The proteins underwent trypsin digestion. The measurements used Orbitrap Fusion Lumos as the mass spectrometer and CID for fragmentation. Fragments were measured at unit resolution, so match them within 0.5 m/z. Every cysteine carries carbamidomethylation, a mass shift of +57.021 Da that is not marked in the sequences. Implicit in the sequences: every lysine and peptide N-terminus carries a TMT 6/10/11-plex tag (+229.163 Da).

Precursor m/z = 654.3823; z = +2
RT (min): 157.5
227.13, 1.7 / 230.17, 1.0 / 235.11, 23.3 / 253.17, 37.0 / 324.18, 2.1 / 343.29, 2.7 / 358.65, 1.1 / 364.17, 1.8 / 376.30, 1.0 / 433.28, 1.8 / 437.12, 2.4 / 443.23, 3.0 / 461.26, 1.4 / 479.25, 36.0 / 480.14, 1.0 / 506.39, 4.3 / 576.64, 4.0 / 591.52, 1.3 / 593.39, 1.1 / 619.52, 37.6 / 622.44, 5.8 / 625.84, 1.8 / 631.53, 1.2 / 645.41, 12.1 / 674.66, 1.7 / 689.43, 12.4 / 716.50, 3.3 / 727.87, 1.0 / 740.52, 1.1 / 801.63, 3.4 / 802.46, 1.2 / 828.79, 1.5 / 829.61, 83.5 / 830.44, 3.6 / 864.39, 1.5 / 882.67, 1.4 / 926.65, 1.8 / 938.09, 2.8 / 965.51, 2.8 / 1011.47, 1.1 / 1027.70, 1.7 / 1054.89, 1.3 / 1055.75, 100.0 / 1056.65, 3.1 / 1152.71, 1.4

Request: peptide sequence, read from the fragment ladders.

The precursor ion at m/z 654.3823 carries charge 2+, so its neutral mass is 1306.750 Da.

We read the y series from the C-terminus, starting from water plus a proton (19.018):
y2 253.17: +234.15 = a gap that could be A + Y, or F + S, or H + P, or M(+15.99) + S
y4 479.25: +226.08 = a gap that could be E + P, or L/I + L/I
y6 689.43: +210.18 = a gap that could be L/I + P
y8 965.51: +276.08 = a gap that could be E + F, or E + M(+15.99), or L/I + Y
From the last y ion to the intact peptide (MH+): 342.25 = L/I with the terminal +229.16

b-ion series, N-terminus onward, starting at 1.007 (a proton):
b1 343.29: +342.28 = L/I with the terminal +229.16
b2 506.39: +163.10 = Y
b3 619.52: +113.13 = L/I
b4 716.50: +96.98 = P
b5 829.61: +113.11 = L/I
b6 926.65: +97.04 = P
b7 1055.75: +129.10 = E
b8 1152.71: +96.96 = P
Gap between the last b ion and the whole peptide (MH+, less water): 137.04 = H

Answer: the peptide is IYIPLPEPH, with calculated mass 1306.749 Da. These steps cannot tell L from I.

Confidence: 0.99
Matched peaks:
  1055.75 b7
  829.61 b5
  619.52 b3
  253.17 y2
  479.25 y4
  235.11 y2-H2O
  689.43 y6
  645.41 p-H2O(2+)
  506.39 b2
  830.44 b5+i
  801.63 a5
  716.50 b4
  1056.65 b7+i
  965.51 y8
  343.29 b1
  926.65 b6
  1152.71 b8
  480.14 y4+i